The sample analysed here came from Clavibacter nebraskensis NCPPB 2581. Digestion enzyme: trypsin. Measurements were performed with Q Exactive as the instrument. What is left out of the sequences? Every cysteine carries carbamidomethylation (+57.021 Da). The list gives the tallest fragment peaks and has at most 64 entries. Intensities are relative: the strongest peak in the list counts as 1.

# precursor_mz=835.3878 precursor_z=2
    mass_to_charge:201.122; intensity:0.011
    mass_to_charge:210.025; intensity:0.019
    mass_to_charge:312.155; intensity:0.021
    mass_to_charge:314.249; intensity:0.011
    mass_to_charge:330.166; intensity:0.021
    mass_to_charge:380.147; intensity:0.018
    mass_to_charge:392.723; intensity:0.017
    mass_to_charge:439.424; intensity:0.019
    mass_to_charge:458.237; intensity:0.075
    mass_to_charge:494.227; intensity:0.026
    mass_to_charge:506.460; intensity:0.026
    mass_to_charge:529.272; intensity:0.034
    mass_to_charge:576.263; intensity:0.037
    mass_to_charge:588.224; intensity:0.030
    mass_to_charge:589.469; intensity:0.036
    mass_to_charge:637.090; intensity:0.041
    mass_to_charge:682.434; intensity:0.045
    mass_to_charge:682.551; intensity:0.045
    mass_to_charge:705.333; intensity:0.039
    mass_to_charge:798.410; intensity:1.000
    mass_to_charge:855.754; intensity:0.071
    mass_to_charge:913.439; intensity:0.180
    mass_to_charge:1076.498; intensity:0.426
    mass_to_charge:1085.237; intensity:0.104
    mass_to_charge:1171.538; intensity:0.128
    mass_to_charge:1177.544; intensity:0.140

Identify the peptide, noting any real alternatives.
DLTYTYDPTAAPGER
Certainty: high

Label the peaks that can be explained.
y(4) = 458.237; y(5) = 529.272; y(8) = 798.410; y(9) = 913.439; y(10) = 1076.498; y(11) = 1177.544; b(3) = 330.166; b(3)-H2O = 312.155; b(5)-H2O = 576.263; a(2) = 201.122; internal-TYD = 380.147

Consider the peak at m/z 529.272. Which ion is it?
The peak at m/z 529.272 belongs to y(5), i.e. the last 5 residues (APGER), charge 1+.